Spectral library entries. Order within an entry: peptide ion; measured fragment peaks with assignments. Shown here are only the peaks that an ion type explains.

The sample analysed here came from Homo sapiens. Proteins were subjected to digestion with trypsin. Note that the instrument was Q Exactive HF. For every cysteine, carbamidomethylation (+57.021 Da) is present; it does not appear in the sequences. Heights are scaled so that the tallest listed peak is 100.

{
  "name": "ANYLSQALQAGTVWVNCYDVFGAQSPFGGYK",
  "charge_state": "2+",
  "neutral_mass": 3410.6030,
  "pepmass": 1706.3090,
  "mz": [136.08, 186.09, 216.10, 287.13, 313.19, 349.15, 367.20, 400.22, 424.22, 462.24, 549.27, 571.28, 659.31, 660.30, 668.34, 677.33, 730.35, 731.34, 748.36, 755.37, 844.42, 861.45, 866.40, 883.43, 954.47, 972.48, 989.51, 1011.49, 1043.52, 1060.54, 1158.56, 1257.64, 1372.65, 1809.78, 1810.79],
  "h": [16, 29, 11, 18, 13, 56, 14, 16, 35, 15, 10, 10, 10, 14, 100, 14, 13, 31, 40, 61, 18, 17, 20, 14, 17, 10, 9, 55, 10, 15, 38, 21, 13, 10, 16],
  "annotation": ["imm(Y)", "b2", "internal-SQ", "internal-SQA", "internal-QAL", "b3", "y3", "internal-LSQA", "y4", "b4", "b5", "y5", "b6-H2O", "b6-NH3", "y6", "b6", "b7-H2O", "b7-NH3", "b7", "y7", "b8-NH3", "b8", "y8-NH3", "y8", "y9", "b9-NH3", "b9", "y10", "b10-NH3", "b10", "y11", "y12", "y13", "y16", "y16+i"]
}
Match confidence: almost certain, 99%

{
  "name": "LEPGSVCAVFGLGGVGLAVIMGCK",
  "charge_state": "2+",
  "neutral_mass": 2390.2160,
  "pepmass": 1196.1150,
  "mz": [129.10, 147.11, 155.08, 215.14, 224.10, 242.11, 243.13, 307.14, 331.14, 341.18, 364.16, 495.20, 501.21, 572.25, 608.29, 707.36, 778.40, 948.50, 1047.56, 1075.04, 1104.58, 1161.61, 1274.67, 1331.72, 1478.79, 1577.82, 1648.88, 1808.89],
  "h": [17, 18, 16, 17, 32, 46, 24, 27, 44, 40, 74, 93, 21, 56, 89, 45, 51, 76, 17, 27, 29, 99, 27, 83, 100, 30, 20, 26],
  "annotation": ["y1-H2O", "y1", "internal-PG", "a2", "internal-PGS-H2O", "internal-PGS", "b2", "y2", "internal-VCA", "internal-PGSV", "y3", "y4", "internal-PGSVC", "internal-PGSVCA", "y5", "y6", "y7", "y9", "y10", "y22(2+)", "y11", "y12", "y13", "y14", "y15", "y16", "y17", "y18"]
}
Match confidence: almost certain, 99%

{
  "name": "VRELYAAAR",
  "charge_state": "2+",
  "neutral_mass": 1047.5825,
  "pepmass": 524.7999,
  "mz": [112.09, 136.08, 158.09, 175.12, 229.13, 239.15, 256.18, 368.19, 388.23, 466.75, 475.26, 516.29, 661.37, 664.38, 732.40, 793.42, 803.44, 874.48, 932.49],
  "h": [9, 24, 33, 100, 26, 66, 11, 28, 31, 9, 25, 10, 13, 48, 35, 96, 69, 49, 37],
  "annotation": ["imm(R-NH3)", "imm(Y)", "y1-NH3", "y1", "y2-NH3", "b2-NH3", "b2", "b3-NH3", "y4", "y8-NH3(2+)", "y8(2+)", "precursor-NH3(2+)", "b5", "y6", "b6", "y7", "b7", "b8", "y8-NH3"]
}
Match confidence: almost certain, 99%

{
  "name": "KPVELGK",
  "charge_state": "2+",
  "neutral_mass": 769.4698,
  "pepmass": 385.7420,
  "mz": [101.11, 129.10, 130.09, 147.11, 169.13, 186.12, 197.13, 204.13, 226.16, 307.21, 317.22, 321.69, 326.17, 342.20, 377.23, 428.25, 439.26, 446.26, 454.27, 496.28, 545.33, 624.37, 642.38],
  "h": [7, 71, 15, 16, 20, 9, 18, 19, 5, 5, 28, 26, 39, 4, 19, 17, 17, 22, 5, 4, 17, 8, 100],
  "annotation": ["a1", "y1-H2O", "y1-NH3", "y1", "internal-PV-CO", "y2-H2O", "internal-PV", "y2", "b2", "b3-H2O", "y3", "y6(2+)", "internal-PVE", "internal-VEL", "precursor-NH3(2+)", "y4-H2O", "internal-PVEL", "y4", "b4", "internal-PVELG", "y5", "b6", "y6"]
}
Match confidence: almost certain, 99%

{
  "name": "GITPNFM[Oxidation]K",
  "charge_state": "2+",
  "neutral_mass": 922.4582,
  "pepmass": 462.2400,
  "mz": [120.08, 129.10, 130.09, 143.12, 147.11, 171.11, 199.11, 212.10, 230.15, 272.16, 294.15, 294.66, 326.66, 359.17, 441.22, 491.26, 555.26, 588.31, 652.31, 689.37, 753.36],
  "h": [18, 25, 10, 100, 15, 41, 3, 8, 4, 5, 5, 5, 21, 5, 13, 8, 9, 28, 30, 16, 9],
  "annotation": ["imm(F)", "y1-H2O", "y1-NH3", "a2", "y1", "b2", "internal-TP", "internal-PN", "y2-CH4SO", "b3", "y2", "y5-CH4SO(2+)", "y5(2+)", "internal-PNF", "y3", "y4-CH4SO", "y4", "y5-CH4SO", "y5", "y6-CH4SO", "y6"]
}
Match confidence: highly likely, 90%

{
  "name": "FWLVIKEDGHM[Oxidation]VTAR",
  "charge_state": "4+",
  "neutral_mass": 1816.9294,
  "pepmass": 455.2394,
  "mz": [110.07, 120.08, 159.09, 175.12, 185.17, 213.16, 272.18, 300.17, 306.16, 334.15, 347.20, 446.27, 507.22, 529.31, 548.28, 580.28, 593.31, 604.82, 636.82, 967.45, 1031.45],
  "h": [14, 100, 18, 6, 30, 6, 13, 7, 13, 11, 5, 6, 4, 14, 14, 18, 4, 7, 11, 4, 5],
  "annotation": ["imm(H)", "imm(F)", "imm(W)", "y1", "internal-LV-CO", "internal-LV", "internal-WL-CO", "internal-WL", "a2", "b2", "y3", "y4", "y9-H2O(2+)", "y5-CH4SO", "y10-CH4SO(2+)", "y10(2+)", "y5", "y11-CH4SO(2+)", "y11(2+)", "y9-CH4SO", "y9"]
}
Match confidence: almost certain, 98%